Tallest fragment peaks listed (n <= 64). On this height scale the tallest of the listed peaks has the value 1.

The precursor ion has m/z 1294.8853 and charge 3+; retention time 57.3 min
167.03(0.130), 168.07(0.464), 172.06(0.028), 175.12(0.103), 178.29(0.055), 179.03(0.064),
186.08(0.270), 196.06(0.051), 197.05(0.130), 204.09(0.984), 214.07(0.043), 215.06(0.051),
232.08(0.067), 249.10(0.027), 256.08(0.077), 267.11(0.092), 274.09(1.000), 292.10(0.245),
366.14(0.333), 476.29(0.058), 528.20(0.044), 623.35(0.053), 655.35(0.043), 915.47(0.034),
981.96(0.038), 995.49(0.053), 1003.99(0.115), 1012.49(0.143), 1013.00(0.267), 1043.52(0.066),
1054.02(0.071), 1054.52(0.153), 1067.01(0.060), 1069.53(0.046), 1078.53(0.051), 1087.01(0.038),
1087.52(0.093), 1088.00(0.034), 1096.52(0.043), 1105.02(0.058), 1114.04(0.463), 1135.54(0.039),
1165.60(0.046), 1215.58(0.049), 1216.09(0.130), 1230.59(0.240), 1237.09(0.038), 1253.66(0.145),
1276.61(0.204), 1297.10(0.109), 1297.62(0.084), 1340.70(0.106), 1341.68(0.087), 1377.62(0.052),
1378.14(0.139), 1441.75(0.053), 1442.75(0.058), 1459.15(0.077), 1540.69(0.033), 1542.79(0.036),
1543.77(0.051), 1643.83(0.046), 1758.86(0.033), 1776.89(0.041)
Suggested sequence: HENTTTSPIQYEFSLTR with an N-glycan of about 1858 Da, composition not settled, taking the precursor as the M+1 isotope peak
Reliability: probable, 90%
Precursor neutral mass: 3881.634 Da
Interpreted peaks: 175.12 [y1] | 476.29 [y4] | 623.35 [y5] | 915.47 [y7] | 1043.52 [y8] | 1253.66 [y10] | 1340.70 [y11] | 1441.75 [y12] | 1542.79 [y13] | 1643.83 [y14] | 267.11 [b2] | 249.10 [b2-H2O] | 168.07 [HexNAc-2H2O oxonium] | 186.08 [HexNAc-H2O oxonium] | 204.09 [HexNAc oxonium] | 366.14 [HexHexNAc oxonium] | 528.20 [Hex2HexNAc oxonium] | 1012.49 [Y0^2] | 1114.04 [Y1^2] | 1215.58 [Y2^2] | 1377.62 [Y4^2] | 1013.00 [Y0^2 iso1] | 1216.09 [Y2^2 iso1] | 1442.75 [y12 iso1]

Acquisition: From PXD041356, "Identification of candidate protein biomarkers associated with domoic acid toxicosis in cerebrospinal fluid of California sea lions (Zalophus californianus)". The sample was prepared from Zalophus californianus. Post-mortem CSF (100 µg protein) lysed in SDS/TEAB, reduced with DTT, alkylated with chloroacetamide, S-Trap trypsin digestion, C18 cleanup; nano-LC C18 65 min gradient on Orbitrap Fusion Lumos, positive mode, DDA with HCD. Conditions of this sample: material: cerebrospinal fluid; setting: stranded animals in rehabilitation, collected post-mortem. Digested with trypsin. Instrument: Orbitrap Fusion Lumos.